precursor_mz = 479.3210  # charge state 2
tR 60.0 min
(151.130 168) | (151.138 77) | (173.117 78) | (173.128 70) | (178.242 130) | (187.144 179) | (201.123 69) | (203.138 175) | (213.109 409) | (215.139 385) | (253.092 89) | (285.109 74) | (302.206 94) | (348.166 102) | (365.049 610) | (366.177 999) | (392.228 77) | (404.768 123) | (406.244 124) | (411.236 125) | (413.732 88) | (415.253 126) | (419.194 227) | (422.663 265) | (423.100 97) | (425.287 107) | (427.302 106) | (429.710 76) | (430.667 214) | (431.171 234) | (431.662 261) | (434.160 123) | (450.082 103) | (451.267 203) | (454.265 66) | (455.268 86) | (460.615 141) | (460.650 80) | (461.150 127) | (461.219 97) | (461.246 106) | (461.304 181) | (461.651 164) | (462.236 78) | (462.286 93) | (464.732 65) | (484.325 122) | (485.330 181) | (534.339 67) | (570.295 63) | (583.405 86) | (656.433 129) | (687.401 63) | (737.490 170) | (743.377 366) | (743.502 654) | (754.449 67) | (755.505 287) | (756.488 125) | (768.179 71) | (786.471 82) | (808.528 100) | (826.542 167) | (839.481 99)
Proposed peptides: {"TLTKVLVAL": 0.99}
Mass error: +0.4 ppm | Bonds covered: 4 of 8 | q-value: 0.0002 | Precursor neutral mass: 956.627 Da | Residues whose order the peaks leave open: T1-L2, T3-L6
Assigned peaks: a2 187.144, y2 203.138, b2 215.139, y3 302.206, b8-H2O(2+) 404.768, b6 656.433, b7-H2O 737.490, y7 743.502, b7 755.505, b8-H2O 808.528, b8 826.542

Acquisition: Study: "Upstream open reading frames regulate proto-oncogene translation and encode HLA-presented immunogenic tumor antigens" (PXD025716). In terms of species, the sample is from Homo sapiens. Sample conditions: material: CD34-enriched hematopoietic progenitor cells from mobilized blood; clinical group: benign (no hematological malignancy); extract: HLA class I peptides (W6/32 immunoaffinity); method: nano-LC-MS/MS, Orbitrap Fusion Lumos, CID, positive. Protease treatment was omitted before the peptides were measured. Peptides were fragmented with CID.